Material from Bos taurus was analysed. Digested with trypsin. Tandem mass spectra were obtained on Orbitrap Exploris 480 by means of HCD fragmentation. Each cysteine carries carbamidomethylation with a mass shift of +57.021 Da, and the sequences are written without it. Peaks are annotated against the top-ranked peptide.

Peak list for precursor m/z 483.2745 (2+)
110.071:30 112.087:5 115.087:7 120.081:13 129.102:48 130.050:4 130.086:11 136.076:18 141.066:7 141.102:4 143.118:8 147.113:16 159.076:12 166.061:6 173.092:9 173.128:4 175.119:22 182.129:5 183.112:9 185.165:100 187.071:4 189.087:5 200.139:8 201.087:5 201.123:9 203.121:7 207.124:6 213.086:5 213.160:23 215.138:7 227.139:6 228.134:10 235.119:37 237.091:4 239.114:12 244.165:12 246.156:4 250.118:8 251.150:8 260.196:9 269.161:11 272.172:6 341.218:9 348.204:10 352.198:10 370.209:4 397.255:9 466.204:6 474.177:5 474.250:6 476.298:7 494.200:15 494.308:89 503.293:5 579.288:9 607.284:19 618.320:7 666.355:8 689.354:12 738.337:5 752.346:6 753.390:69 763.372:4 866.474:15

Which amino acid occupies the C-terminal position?
Lysine, symbol K.

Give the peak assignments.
{"y1": 147.113, "y2": 260.196, "y3": 397.255, "y4": 494.308, "y6": 666.355, "y7": 753.390, "y8": 866.474, "b2": 213.160, "y1-H2O": 129.102, "y1-NH3": 130.086, "y4-H2O": 476.298, "a2": 185.165, "int LS-CO": 173.128, "int LS-H2O": 183.112, "int LS": 201.123, "int PH-CO": 207.124, "int DP": 213.086, "int PH": 235.119, "int HL": 251.150, "int PHL": 348.204, "immonium H": 110.071}

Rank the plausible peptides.
VLSGDPHLK
How sure: high

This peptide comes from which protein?
Retinol-binding protein 3 (RBP3, P12661), residues 989 to 997; number of other genes with the same peptide: 1.

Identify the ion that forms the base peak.
m/z 185.165 is identified as a2, representing the first 2 residues (VL), charge 1+, minus CO.

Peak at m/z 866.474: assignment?
m/z 866.474 is due to y8, that is, the last 8 residues (LSGDPHLK), charge 1+.